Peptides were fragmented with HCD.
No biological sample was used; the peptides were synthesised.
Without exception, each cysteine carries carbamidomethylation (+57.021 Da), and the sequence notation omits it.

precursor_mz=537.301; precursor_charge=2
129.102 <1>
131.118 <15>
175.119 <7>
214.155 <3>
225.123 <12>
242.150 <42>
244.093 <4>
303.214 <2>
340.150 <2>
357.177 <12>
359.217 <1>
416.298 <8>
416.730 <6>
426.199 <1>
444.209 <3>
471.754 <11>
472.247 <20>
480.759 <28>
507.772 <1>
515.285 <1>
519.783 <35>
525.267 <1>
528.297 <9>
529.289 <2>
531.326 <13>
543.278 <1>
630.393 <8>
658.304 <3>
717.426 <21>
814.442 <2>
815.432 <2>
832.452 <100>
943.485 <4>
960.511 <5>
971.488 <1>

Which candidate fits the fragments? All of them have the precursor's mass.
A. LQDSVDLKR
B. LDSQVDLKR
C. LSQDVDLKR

A fits best. b and y ions matched in the spectrum: 16 for A, 10 for B and 10 for C.

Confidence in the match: 0.99
Fragment matches: y1 (175.12) | y2 (303.21) | y3 (416.30) | y4 (531.33) | y5 (630.39) | y6 (717.43) | y6^2 (359.22) | y7 (832.45) | y7^2 (416.73) | y8 (960.51) | y8^2 (480.76) | b2 (242.15) | b3 (357.18) | b4 (444.21) | b5 (543.28) | b6 (658.30) | y7-H2O (814.44) | y7-NH3 (815.43) | y8-NH3 (943.49) | y8-H2O^2 (471.75) | y8-NH3^2 (472.25) | b2-NH3 (225.12) | b3-NH3 (340.15) | b4-H2O (426.20) | b5-H2O (525.27) | a2 (214.16) | a5 (515.29) | parent-H2O^2 (528.30) | internal QD (244.09)